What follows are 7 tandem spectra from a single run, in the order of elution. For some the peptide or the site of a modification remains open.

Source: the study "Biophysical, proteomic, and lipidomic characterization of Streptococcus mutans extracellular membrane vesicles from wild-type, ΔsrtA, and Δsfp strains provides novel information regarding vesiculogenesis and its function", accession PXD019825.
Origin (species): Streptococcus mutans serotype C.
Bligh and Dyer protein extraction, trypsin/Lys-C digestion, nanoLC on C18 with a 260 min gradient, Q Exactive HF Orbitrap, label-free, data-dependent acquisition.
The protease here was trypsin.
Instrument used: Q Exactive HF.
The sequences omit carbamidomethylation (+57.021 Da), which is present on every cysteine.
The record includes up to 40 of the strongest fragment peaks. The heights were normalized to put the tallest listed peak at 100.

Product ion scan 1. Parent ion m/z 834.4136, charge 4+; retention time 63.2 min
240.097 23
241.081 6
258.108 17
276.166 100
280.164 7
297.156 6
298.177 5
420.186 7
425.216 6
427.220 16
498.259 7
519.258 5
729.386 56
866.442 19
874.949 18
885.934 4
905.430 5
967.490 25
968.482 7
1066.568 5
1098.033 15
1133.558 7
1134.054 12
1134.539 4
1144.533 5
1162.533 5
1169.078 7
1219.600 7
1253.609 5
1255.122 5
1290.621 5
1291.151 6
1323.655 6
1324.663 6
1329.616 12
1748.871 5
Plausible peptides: not identified

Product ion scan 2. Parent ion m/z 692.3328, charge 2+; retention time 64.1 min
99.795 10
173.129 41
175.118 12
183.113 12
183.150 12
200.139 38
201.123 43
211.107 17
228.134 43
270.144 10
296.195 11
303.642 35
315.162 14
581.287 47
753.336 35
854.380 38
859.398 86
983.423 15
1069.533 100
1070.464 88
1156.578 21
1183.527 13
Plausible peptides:
#1 ISISETGN(deam)QMFR (prob. 95%)
Theoretical neutral mass: 1382.6500 Da; Backbone bonds with an ion: 7 of 11
Annotated peaks: a2 at 173.129 | y1 at 175.118 | b2-H2O at 183.113 | b2 at 201.123 | b3-H2O at 296.195 | y4 at 581.287 | y6 at 753.336 | y7 at 854.380 | y8 at 983.423 | y9 at 1070.464 | y10 at 1183.527

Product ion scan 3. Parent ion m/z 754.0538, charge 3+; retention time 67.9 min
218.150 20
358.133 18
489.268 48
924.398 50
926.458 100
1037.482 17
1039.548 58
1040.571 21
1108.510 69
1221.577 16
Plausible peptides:
#1 DNQIHMANLAIIGGHSVN(deam)GVAK (prob. 85%)
#2 none of these (prob. 15%)
Theoretical neutral mass: 2259.1430 Da; Backbone bonds with an ion: 8 of 21
Annotated peaks: y2 at 218.150 | b3 at 358.133 | y5 at 489.268 | b8 at 924.398 | y10 at 926.458 | b9 at 1037.482 | y11 at 1039.548 | b10 at 1108.510

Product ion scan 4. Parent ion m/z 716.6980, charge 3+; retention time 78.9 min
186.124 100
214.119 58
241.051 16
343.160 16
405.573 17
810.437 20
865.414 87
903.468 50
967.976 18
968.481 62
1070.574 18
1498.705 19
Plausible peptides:
#1 NVEWVIGTLRN(deam)GNQEYVR (prob. 55%)
#2 none of these (prob. 45%)
Annotated peaks: a2 at 186.124 | b2 at 214.119 | b3 at 343.160 | y14++ at 810.437 | y7 at 865.414 | y15++ at 903.468 | y16++ at 967.976

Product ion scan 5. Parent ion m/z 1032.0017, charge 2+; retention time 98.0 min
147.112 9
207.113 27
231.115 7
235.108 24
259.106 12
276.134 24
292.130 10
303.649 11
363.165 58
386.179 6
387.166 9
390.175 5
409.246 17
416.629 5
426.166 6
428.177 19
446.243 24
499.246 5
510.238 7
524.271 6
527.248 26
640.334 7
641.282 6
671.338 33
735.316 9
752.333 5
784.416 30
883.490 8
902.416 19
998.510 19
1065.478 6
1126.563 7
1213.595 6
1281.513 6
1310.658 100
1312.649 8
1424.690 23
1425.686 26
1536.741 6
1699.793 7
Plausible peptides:
#1 AYQFQNPSQDVIFDYVK isolated at M+1 (prob. 99%)
Theoretical neutral mass: 2060.9844 Da; Backbone bonds with an ion: 14 of 16
Annotated peaks: y1 at 147.112 | a2 at 207.113 | b2 at 235.108 | int(QF) at 276.134 | int(YQ) at 292.130 | b3 at 363.165 | int(FQN) at 390.175 | y3 at 409.246 | int(FDY) at 426.166 | int(PSQD) at 428.177 | b4 at 510.238 | y4 at 524.271 | y5 at 671.338 | b6-NH3 at 735.316 | b6 at 752.333 | y6 at 784.416 | y7 at 883.490 | y8 at 998.510 | y9 at 1126.563 | y10 at 1213.595 | y11 at 1310.658 | y12 at 1424.690 | y12 13C at 1425.686

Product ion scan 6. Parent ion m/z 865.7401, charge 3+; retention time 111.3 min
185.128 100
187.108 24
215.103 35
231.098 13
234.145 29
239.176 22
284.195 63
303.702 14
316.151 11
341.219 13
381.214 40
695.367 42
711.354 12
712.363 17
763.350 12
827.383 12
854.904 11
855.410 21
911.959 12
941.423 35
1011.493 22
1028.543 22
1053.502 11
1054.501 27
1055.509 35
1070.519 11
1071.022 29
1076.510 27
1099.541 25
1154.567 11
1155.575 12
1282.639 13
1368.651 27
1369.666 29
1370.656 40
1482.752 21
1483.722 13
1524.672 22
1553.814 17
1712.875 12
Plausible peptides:
#1 VDTEEEAIALANDSSYGLGGTVFSK and a sodium ion in place of a proton (+21.982 Da), position not fixed by the fragments (prob. 40%)
#2 none of these (prob. 60%)
Annotated peaks: a2 at 187.108 | b2 at 215.103 | y2 at 234.145 | b3 at 316.151 | y3 at 381.214 | y7 at 695.367 | y17++ at 854.904 | y17++ 13C at 855.410 | y20++ at 1011.493 | y10 at 1028.543 | b10-H2O at 1053.502

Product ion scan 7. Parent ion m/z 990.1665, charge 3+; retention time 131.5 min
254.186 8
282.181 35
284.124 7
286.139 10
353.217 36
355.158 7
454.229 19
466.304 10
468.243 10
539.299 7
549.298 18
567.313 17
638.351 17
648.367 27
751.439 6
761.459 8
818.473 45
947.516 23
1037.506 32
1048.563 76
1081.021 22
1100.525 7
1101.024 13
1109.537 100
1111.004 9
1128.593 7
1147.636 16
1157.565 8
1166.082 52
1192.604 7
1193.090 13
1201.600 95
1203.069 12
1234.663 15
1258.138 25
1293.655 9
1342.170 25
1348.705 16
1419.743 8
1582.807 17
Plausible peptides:
#1 VGEPAIAIGSPLGSDYANSVTEGIVSSLSR with a sodium ion in place of a proton (+21.982 Da) (unlocalised) (prob. 90%)
Annotated peaks: int(PAI) at 282.181 | int(GEP) at 284.124 | b3 at 286.139 | int(PAIA) at 353.217 | int(GEPA) at 355.158 | b5 at 454.229 | int(PAIAI) at 466.304 | y5 at 549.298 | b6 at 567.313 | b7 at 638.351 | y6 at 648.367 | b8 at 751.439 | y8 at 818.473 | y9 at 947.516 | y20++ at 1037.506 | y10 at 1048.563 | y21++ at 1081.021 | y22-H2O++ at 1100.525 | y22-NH3++ at 1101.024 | y22++ at 1109.537 | y11 at 1147.636 | y23-NH3++ at 1157.565 | y23++ at 1166.082 | y24-NH3++ at 1193.090 | y24++ at 1201.600 | y12 at 1234.663 | y25++ at 1258.138 | y26++ at 1293.655 | y27++ at 1342.170 | y13 at 1348.705 | y14 at 1419.743 | y15 at 1582.807